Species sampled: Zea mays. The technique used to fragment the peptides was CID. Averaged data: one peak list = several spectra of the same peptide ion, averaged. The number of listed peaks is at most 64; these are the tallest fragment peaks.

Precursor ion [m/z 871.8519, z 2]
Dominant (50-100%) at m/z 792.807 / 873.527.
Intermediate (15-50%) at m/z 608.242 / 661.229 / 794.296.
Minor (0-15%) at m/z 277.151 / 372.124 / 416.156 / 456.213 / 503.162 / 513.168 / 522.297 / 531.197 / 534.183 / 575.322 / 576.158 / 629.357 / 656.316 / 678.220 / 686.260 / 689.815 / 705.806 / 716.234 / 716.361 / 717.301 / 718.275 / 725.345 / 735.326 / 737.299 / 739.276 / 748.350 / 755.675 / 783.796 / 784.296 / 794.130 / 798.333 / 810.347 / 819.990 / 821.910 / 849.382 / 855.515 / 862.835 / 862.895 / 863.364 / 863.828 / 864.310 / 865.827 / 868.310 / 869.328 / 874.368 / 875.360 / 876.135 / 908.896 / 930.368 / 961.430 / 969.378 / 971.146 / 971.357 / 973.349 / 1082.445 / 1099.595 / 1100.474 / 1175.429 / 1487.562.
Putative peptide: SAPC[+57.0215]NMLTMEGSC[+57.0215]ER, 99%
Modified residues: carbamidomethylation on C4 and carbamidomethylation on C13 | Bond coverage: 8 of 14 | Order not shown by the fragments: S1-A2, N5-M6, G11-R15
Assignments: 372.124 is internal-PC[+57.0215]N | 416.156 is b(4)+ | 503.162 is internal-PC[+57.0215]NM | 513.168 is b(5)-NH3+ | 534.183 is y(4)-NH3+ | 608.242 is y(5)+ | 661.229 is b(6)+ | 717.301 is internal-PC[+57.0215]NMLT | 737.299 is y(6)+ | 783.796 is y(13)-H2O++ | 784.296 is y(13)-NH3++ | 792.807 is y(13)++ | 862.835 is precursor-H2O++ | 868.310 is y(7)+ | 875.360 is b(8)+ | 969.378 is y(8)+ | 1082.445 is y(9)+ | 1175.429 is b(11)-NH3+ | 1487.562 is y(12)+